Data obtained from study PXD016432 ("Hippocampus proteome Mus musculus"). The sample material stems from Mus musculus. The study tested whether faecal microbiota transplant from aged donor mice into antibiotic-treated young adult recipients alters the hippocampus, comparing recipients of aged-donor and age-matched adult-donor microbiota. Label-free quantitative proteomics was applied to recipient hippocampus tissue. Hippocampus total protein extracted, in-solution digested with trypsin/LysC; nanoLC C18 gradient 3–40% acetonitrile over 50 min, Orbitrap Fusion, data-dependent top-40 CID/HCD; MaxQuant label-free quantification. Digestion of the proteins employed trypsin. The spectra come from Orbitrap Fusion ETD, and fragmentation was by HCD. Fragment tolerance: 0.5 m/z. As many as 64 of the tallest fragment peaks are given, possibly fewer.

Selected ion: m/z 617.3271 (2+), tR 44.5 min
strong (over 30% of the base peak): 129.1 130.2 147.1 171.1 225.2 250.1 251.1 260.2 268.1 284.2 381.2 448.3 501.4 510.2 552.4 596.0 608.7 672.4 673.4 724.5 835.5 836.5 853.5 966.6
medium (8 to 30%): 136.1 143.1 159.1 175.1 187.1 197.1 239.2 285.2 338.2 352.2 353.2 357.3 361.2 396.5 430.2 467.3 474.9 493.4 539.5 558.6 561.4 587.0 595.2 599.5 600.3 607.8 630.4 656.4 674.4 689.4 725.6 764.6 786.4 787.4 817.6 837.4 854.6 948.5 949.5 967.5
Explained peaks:
y1: 147.1
y2: 260.2
y3: 361.2
y4: 448.3
y5: 561.4
y6: 724.5
y7: 853.5
y8: 966.6
y9(2+): 552.4
b2: 268.1
b3: 381.2
b4: 510.2
b5: 673.4
b6: 786.4
y1-H2O: 129.1
y8-H2O: 948.5
b2-H2O: 250.1
parent-H2O(2+): 608.7
imm(Y): 136.1
b5+i: 674.4
y6+i: 725.6
b6+i: 787.4
y7+i: 854.6
y8+i: 967.5
Match: [Carbamyl]-SHLEYLSTLK
Estimated probability: 90%
Lower-ranked matches: none found
Mods: carbamylation on the N-terminus
Molecular formula: C55H88N14O18
Precursor error: -0.4 ppm
Protein match: Amino acid transporter heavy chain SLC3A2 (Slc3a2, P10852)
Residues: 139-148
Taxon: Mus musculus
Residues the ladder does not order: none